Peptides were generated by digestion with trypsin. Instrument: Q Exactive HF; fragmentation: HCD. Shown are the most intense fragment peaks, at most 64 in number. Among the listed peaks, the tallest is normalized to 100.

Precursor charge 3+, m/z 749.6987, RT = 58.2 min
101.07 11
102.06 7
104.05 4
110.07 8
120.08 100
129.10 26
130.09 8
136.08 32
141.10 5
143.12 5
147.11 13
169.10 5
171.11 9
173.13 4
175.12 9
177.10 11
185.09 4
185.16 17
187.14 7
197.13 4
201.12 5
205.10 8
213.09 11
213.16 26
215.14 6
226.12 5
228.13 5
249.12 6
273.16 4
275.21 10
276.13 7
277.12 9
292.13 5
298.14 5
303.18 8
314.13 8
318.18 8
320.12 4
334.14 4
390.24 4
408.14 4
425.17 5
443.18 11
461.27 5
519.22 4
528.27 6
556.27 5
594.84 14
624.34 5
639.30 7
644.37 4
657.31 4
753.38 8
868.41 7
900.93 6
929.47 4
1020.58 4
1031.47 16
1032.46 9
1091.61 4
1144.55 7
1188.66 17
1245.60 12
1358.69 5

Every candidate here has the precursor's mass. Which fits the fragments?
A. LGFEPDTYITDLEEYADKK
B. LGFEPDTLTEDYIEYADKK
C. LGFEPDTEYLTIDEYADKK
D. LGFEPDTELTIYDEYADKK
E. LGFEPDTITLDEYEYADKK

LGFEPDTELTIYDEYADKK, choice D.

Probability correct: 99%
Assigned peaks:
imm E: 102.06
imm F: 120.08
y1-H2O+: 129.10
y1-NH3+: 130.09
imm Y: 136.08
a2+: 143.12
y1+: 147.11
b2+: 171.11
int GF-CO: 177.10
int PD-CO: 185.09
int LT-CO: 187.14
int LT-H2O: 197.13
int GF: 205.10
int PD: 213.09
int LT: 215.14
int FE-CO: 249.12
y2+: 275.21
int FE: 277.12
int PDT: 314.13
b3+: 318.18
int GFE: 334.14
y3+: 390.24
int YDE: 408.14
int EPDT: 443.18
y4+: 461.27
int PDTEL: 556.27
y5+: 624.34
int PDTELT: 657.31
y6+: 753.38
y7+: 868.41
y15++: 900.93
y8+: 1031.47
y9+: 1144.55
y10+: 1245.60
y11+: 1358.69